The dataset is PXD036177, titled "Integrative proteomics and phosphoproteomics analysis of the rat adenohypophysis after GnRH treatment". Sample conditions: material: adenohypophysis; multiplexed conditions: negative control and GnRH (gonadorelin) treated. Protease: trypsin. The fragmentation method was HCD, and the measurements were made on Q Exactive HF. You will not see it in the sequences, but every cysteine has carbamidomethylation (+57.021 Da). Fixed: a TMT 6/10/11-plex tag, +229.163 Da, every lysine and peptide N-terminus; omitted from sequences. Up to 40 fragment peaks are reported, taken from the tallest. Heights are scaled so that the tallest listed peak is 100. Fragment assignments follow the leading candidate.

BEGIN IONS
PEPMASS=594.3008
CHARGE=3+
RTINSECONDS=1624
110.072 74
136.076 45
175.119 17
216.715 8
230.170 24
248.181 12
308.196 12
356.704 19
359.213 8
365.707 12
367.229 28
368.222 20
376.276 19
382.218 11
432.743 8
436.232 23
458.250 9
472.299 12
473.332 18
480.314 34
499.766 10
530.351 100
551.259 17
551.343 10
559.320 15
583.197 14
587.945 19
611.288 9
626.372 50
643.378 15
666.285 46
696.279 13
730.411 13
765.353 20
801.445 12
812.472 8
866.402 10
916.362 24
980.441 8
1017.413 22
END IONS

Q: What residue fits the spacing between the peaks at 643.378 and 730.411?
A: The distance between the peaks is 87.033, which fits the residue mass of serine (S), 87.032.

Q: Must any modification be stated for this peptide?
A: Nope.

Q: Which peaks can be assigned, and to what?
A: 175.119 [y1 +R]; 436.232 [y3 +FN]; 551.259 [y4 +D]; 666.285 [y5 +D]; 765.353 [y6 +V]; 866.402 [y7 +T]; 980.441 [y8 +N]; 367.229 [b1 +H]; 480.314 [b2 +L]; 643.378 [b3 +Y]; 730.411 [b4 +S]; 365.707 [b4^2]; 801.445 [b5 +A]; 458.250 [b6^2 +N]; 356.704 [b4-H2O^2]; 499.766 [b7-H2O^2]; 110.072 [immonium H]; 136.076 [immonium Y]; 230.170 [tag ion]

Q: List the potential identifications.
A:
* HLYSANTVDDFNR - firm

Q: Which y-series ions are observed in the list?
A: y1, y3, y4, y5, y6, y7 and y8.

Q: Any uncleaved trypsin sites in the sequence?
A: No missed sites.

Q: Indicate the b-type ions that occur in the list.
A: b1, b2, b3, b4, b5 and b6.